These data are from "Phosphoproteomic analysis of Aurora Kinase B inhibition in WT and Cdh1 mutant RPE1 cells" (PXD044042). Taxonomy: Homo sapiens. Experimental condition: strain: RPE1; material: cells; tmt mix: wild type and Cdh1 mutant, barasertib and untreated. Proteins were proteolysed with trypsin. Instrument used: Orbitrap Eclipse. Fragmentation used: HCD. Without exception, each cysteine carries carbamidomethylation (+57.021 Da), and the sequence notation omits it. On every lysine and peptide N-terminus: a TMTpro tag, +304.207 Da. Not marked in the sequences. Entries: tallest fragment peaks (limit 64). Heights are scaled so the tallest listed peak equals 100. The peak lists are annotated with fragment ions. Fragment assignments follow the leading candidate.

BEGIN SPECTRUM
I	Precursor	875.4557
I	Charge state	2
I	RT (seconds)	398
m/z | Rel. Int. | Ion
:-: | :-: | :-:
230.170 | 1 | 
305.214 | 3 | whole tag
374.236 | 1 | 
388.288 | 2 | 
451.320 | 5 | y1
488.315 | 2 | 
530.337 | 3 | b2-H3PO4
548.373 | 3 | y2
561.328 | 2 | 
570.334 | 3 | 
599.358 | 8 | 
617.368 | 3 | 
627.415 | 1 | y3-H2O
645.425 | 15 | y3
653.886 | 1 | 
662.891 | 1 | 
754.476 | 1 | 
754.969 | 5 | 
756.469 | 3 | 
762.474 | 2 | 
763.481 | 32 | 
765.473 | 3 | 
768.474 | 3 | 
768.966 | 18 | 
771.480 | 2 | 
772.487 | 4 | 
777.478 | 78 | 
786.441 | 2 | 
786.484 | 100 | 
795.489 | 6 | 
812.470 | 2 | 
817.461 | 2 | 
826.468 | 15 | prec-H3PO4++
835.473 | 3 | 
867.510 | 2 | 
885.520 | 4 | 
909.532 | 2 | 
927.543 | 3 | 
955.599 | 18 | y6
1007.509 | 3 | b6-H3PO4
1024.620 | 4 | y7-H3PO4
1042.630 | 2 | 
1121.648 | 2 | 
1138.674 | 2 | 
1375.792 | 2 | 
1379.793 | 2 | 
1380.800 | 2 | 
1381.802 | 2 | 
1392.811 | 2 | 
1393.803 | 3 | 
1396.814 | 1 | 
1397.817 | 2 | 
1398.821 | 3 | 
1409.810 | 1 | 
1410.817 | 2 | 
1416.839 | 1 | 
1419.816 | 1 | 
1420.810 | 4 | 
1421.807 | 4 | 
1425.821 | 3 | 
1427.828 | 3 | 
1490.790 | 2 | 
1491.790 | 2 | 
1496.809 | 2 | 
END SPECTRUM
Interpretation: S(ph)RS(ph)PGRPPK
Match confidence: 0.99
Molecular formula: C57[13C]14H124N18[15N]4O24P2
Precursor error: -1.0 ppm
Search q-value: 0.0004
From protein: Delta(14)-sterol reductase LBR (LBR, Q14739)
Location: 84-92
Protein's organism: Homo sapiens
Observed mass: 1748.897 Da
Residues the ladder does not order: S1-S3, P4-R6